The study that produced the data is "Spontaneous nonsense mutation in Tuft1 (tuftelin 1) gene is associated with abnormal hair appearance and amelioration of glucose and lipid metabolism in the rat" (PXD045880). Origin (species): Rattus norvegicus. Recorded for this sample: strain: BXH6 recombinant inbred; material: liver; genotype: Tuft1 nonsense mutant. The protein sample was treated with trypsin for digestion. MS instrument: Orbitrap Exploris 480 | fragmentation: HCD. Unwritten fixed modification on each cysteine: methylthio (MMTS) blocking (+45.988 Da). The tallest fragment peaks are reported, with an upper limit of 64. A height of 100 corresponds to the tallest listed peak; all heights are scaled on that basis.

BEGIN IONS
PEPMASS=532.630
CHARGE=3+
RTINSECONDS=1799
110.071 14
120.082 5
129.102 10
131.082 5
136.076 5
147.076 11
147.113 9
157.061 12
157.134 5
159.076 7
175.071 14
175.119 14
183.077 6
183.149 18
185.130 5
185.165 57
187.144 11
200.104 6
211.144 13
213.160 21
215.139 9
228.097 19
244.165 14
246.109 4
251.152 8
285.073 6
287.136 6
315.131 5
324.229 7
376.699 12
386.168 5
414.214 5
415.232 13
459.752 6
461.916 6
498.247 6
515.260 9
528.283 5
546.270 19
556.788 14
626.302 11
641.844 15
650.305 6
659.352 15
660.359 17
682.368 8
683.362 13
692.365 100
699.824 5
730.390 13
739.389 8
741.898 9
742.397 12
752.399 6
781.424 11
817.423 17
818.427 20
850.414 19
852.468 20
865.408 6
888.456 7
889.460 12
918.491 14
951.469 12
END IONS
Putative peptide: LVTGIGHHVQELHR (99%)
Chemical formula: C70H114N24O19; Matched intensity: 40%; Bond coverage: 9 of 13; Source protein: Apolipoprotein A-V (Apoa5, Q9QUH3); Protein positions: 193-206; Protein's organism: Rattus norvegicus; Neutral mass: 1594.868 Da; Order not shown by the fragments: G4-I5, Q10-H13
Peak labels: 110.071 imm H; 175.119 y1; 185.165 a2; 213.160 b2; 459.752 y7++; 461.916 y12+++; 528.283 y8++; 556.788 y9++; 641.844 y11++; 682.368 y5; 683.362 y12-H2O++; 692.365 y12++; 741.898 y13++; 742.397 y13++ M+1; 781.424 y6; 918.491 y7